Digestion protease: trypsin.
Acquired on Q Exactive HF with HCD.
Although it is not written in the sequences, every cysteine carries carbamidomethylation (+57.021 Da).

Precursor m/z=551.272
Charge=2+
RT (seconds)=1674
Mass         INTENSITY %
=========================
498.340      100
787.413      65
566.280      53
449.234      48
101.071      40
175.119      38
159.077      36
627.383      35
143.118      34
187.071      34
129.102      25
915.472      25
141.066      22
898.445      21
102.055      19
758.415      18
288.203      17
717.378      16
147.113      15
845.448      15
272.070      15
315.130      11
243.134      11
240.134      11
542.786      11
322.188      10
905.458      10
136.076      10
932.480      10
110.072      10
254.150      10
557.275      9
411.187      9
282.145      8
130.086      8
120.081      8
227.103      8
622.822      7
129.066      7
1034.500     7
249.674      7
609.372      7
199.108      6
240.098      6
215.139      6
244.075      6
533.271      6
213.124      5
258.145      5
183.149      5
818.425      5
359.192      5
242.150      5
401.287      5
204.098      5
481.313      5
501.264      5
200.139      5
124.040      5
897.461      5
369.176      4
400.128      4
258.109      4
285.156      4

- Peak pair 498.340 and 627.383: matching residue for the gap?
  With a residue mass of 129.043, glutamate (E) matches the gap of 129.043.

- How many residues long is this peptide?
  A total of 9 residues.

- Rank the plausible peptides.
  GEQCEPILR
P(correct): 99%
Could also be: n/a

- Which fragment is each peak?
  {"175.12": "y1+", "288.20": "y2+", "401.29": "y3+", "498.34": "y4+", "249.67": "y4++", "627.38": "y5+", "787.41": "y6+", "915.47": "y7+", "187.07": "b2+", "315.13": "b3+", "481.31": "y4-NH3+", "609.37": "y5-H2O+", "897.46": "y7-H2O+", "898.45": "y7-NH3+", "449.23": "y7-H2O++", "159.08": "a2+", "199.11": "internal-EP-CO", "227.10": "internal-EP", "240.10": "internal-EQ-H2O", "258.11": "internal-EQ", "101.07": "immonium Q", "102.06": "immonium E"}

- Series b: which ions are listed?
  b2 and b3.

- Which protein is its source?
  Dedicator of cytokinesis protein 2 (Dock2, Q8C3J5), residues 727 to 735.

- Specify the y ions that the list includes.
  y1, y2, y3, y4, y5, y6 and y7.